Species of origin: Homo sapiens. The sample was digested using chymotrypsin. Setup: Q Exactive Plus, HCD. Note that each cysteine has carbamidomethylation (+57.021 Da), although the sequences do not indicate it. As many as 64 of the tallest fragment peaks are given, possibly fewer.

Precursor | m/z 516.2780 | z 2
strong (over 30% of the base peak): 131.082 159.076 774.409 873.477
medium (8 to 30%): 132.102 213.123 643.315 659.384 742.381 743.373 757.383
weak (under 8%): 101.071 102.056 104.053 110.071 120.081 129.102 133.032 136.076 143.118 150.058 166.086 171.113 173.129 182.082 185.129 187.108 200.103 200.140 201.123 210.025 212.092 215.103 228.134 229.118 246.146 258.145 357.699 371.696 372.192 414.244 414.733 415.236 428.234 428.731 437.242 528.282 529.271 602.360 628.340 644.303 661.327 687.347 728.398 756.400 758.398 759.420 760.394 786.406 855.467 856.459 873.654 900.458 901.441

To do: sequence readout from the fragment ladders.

The uncharged mass of the precursor at m/z 516.2780 (2+) is 1030.541 Da.

y series read C-terminus first; origin at water plus a proton (19.018):
y1 132.102: +113.084 = L/I
y2 246.146: +114.044 = N
y ion 602.360: +356.214 = unidentified residues
y ion 659.384: +57.024 = G
y ion 774.409: +115.025 = D
y ion 873.477: +99.068 = V
Remaining mass between the last y ion and MH+: 158.07 = perhaps A + S, or G + T (order unknown)

The b-ion series, read from the N-terminus, with a start of 1.007 (one proton):
b2 159.076: +158.069 = perhaps A + S, or G + T (order unknown)
b3 258.145: +99.069 = V
b ion 687.347: +429.202 = unidentified residues
b ion 786.406: +99.059 = V
b ion 900.458: +114.052 = N
The last b ion falls 113.08 short of MH+ minus water, which corresponds to L/I

From b 687.347, y 602.360 and the neutral mass: 257.15 = perhaps E + K, or R + T (order unknown)

So far the sequence reads <gap 158.069>VDG<gap 257.15>VNL, with masses in place of the unread parts. L stands for leucine or isoleucine, which have the same mass.

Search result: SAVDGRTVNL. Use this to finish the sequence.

158.069: SA, 158.069 by calculation
257.15: RT, 257.149 by calculation
The whole peptide comes to 1030.541 Da, against 1030.541 measured.

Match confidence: 99%
Fragment ions:
131.082	a2
132.102	y1
143.118	int(AV-CO)
159.076	b2
171.113	int(AV)
173.129	int(TV-CO)
187.108	int(VD-CO)
201.123	int(TV)
215.103	int(VD)
228.134	y2-H2O
229.118	y2-NH3
246.146	y2
258.145	b3
414.244	int(GRTV)
428.234	y8-H2O(2+)
428.731	y8-NH3(2+)
437.242	y8(2+)
602.360	y5
659.384	y6
687.347	b7
756.400	y7-H2O
757.383	y7-NH3
774.409	y7
786.406	b8
855.467	y8-H2O
856.459	y8-NH3
873.477	y8
900.458	b9